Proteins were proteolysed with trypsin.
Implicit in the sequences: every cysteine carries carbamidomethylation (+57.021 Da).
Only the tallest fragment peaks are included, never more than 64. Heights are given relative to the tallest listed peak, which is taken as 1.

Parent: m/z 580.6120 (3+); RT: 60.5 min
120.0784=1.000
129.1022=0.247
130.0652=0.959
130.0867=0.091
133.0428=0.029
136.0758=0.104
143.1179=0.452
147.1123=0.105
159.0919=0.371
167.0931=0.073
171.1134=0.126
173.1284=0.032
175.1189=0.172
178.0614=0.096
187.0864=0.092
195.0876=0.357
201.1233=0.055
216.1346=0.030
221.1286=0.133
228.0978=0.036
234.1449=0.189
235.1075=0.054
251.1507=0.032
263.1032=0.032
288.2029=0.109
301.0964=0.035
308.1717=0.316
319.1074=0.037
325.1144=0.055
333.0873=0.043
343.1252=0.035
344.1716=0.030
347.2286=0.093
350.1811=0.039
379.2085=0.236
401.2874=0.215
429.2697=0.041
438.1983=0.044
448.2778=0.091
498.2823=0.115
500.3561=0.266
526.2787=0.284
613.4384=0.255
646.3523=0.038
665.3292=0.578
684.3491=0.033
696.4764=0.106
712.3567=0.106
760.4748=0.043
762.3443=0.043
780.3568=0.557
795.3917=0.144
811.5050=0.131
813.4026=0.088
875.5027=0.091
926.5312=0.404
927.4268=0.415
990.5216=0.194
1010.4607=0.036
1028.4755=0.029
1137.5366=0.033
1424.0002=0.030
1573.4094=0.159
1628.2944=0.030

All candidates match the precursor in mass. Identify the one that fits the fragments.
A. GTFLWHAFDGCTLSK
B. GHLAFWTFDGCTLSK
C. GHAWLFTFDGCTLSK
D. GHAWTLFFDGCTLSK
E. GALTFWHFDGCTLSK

B fits best.

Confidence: 0.99
Peaks accounted for: 120.0784: immonium F; 129.1022: y1-H2O; 130.0867: y1-NH3; 133.0428: immonium C(cam); 147.1123: y1; 159.0919: immonium W; 167.0931: a2; 173.1284: internal LS-CO; 195.0876: b2; 201.1233: internal LS; 216.1346: y2-H2O; 234.1449: y2; 235.1075: internal FD-CO; 251.1507: internal HL; 263.1032: internal FD; 301.0964: internal GCT-H2O; 308.1717: b3; 319.1074: internal GCT; 333.0873: internal DGC; 347.2286: y3; 379.2085: b4; 448.2778: y4; 498.2823: a5; 526.2787: b5; 665.3292: y6; 712.3567: b6; 762.3443: y7-H2O; 780.3568: y7; 795.3917: b7-H2O; 813.4026: b7; 927.4268: y8; 1010.4607: y9-H2O; 1028.4755: y9
Further peaks fit a co-eluting peptide: GLDDM[+15.9949]LVLLR [z=2] - 171.1134: b2; 175.1189: y1; 288.2029: y2; 401.2874: y3; 500.3561: y4; 613.4384: y5; 760.4748: y6; 875.5027: y7